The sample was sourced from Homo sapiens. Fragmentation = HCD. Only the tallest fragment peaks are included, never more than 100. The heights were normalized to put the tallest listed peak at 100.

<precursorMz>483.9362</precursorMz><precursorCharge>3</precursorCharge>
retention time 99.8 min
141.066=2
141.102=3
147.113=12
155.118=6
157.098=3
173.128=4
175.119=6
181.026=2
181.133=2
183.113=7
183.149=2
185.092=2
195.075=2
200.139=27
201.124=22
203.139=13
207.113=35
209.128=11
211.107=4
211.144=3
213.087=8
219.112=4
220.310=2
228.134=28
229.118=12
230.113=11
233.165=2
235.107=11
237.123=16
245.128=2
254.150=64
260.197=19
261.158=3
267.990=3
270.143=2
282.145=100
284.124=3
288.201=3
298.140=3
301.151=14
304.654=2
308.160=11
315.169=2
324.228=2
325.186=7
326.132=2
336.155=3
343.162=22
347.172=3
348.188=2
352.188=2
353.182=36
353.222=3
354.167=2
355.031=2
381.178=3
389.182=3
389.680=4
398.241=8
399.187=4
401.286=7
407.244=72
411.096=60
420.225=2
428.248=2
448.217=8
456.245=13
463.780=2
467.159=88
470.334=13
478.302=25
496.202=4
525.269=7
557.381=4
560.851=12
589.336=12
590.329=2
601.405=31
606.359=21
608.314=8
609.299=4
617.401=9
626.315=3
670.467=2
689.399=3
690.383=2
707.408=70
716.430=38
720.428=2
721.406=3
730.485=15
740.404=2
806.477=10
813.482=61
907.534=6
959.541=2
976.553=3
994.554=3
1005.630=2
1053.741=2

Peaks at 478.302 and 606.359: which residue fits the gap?
Gap of 128.057 observed, consistent with residue mass 128.059 for glutamine (Q).

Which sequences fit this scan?
NLDLSTVTQAFLK
Posterior probability: 0.99

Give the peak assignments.
707.41 -> y6, 228.13 -> b2, 200.14 -> a2, 478.30 -> y4, 343.16 -> b3, 606.36 -> y5, 260.20 -> y2, 301.15 -> int(TQA), 456.25 -> b4, 147.11 -> y1, 589.34 -> y5-NH3, 806.48 -> y7, 448.22 -> int(TQAF), 525.27 -> b5-H2O, 211.11 -> b2-NH3, 347.17 -> int(QAF), 994.55 -> y9, 689.40 -> y6-H2O, 626.32 -> b6-H2O, 976.55 -> y9-H2O, 428.25 -> a4, 690.38 -> y6-NH3, 326.13 -> b3-NH3, 315.17 -> a3